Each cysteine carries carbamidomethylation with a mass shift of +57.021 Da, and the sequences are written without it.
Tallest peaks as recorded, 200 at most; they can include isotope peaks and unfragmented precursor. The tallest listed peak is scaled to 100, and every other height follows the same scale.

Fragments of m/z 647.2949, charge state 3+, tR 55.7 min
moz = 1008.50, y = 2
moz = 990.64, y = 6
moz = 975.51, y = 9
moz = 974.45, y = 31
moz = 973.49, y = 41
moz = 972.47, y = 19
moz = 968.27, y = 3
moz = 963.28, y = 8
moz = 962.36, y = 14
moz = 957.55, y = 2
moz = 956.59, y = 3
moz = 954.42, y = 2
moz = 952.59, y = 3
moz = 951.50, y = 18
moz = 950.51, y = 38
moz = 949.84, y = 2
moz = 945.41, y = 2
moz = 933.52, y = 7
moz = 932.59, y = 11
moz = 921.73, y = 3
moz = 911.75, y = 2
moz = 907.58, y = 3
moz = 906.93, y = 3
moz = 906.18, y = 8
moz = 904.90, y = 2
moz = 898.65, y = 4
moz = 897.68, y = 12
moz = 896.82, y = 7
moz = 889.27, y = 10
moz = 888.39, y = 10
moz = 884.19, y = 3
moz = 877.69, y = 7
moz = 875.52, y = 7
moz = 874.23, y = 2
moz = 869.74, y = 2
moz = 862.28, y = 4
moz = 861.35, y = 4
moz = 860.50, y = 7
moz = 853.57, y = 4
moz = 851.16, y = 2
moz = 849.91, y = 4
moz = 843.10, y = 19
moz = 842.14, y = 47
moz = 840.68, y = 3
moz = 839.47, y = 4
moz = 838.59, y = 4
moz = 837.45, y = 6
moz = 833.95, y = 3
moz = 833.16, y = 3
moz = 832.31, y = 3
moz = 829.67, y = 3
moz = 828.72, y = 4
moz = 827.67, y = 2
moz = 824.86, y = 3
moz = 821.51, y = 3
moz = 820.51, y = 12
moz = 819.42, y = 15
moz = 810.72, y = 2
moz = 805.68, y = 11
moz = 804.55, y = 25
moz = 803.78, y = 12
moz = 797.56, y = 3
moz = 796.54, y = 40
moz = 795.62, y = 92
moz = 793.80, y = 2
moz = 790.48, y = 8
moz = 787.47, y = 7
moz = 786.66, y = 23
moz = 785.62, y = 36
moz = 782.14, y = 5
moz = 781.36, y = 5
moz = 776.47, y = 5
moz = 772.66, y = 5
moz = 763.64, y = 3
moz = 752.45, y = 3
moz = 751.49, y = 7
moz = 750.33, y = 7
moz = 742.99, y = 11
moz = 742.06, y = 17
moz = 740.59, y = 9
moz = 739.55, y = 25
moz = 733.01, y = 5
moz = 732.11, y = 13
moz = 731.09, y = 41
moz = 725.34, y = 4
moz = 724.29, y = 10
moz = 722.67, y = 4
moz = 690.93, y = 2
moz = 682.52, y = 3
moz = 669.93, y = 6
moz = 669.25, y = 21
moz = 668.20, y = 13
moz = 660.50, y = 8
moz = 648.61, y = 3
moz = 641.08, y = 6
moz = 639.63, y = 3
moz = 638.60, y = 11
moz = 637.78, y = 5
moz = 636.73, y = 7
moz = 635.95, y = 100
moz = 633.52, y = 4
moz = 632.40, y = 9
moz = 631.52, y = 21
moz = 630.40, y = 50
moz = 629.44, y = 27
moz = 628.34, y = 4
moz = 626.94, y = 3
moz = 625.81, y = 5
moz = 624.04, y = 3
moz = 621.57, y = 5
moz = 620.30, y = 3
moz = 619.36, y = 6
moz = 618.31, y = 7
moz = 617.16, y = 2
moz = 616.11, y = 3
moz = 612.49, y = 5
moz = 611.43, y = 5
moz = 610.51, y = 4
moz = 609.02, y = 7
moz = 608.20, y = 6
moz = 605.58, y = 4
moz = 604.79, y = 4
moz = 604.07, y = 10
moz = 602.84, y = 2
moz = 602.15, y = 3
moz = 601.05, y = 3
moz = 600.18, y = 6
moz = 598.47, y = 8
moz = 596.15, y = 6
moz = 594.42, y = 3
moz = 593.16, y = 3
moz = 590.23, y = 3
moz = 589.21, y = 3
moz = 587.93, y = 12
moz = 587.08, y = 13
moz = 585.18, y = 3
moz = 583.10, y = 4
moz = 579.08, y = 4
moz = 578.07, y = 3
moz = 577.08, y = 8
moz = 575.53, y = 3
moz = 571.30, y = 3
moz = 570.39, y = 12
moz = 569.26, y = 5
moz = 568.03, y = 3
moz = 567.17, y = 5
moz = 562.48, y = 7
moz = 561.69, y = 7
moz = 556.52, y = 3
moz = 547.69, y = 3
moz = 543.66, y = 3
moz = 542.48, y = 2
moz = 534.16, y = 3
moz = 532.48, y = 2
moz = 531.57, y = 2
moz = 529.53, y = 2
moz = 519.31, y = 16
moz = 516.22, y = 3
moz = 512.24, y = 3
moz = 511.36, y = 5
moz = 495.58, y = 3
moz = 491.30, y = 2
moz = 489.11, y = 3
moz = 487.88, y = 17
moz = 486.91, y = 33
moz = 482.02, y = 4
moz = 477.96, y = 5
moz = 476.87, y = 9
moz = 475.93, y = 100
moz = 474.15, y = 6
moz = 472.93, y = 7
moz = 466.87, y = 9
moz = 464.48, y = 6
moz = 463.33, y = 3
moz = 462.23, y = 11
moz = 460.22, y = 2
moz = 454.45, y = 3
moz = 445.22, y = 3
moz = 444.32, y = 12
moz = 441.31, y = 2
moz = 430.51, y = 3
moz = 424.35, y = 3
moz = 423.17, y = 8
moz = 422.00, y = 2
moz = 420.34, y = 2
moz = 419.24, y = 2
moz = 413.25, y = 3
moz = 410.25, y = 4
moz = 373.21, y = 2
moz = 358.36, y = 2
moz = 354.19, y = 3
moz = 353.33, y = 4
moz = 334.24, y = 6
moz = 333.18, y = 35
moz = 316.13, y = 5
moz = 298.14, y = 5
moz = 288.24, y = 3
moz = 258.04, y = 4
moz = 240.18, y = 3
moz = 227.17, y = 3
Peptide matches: no confident match

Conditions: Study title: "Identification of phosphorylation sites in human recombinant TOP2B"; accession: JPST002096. Taxonomy: Homo sapiens. The study asks how ERK1 and ERK2 regulate TOP2B during immediate early gene transcription. Recombinant deubiquitinated human TOP2B purified from HEK293 cells was phosphorylated in vitro by ERK1 or ERK2 forms, or given kinase storage buffer only, and the TOP2B gel band was analysed to map phosphorylation sites. Conditions of this sample: strain: HEK293 (protein source); material: recombinant deubiquitinated TOP2B protein, gel band; treatment: ERK2 kinase; method: nano C18 LC-MS/MS, LTQ-Orbitrap Velos Pro, CID top-10. Digest: trypsin. Dissociation method: CID. Fragment tolerance: 0.5 m/z.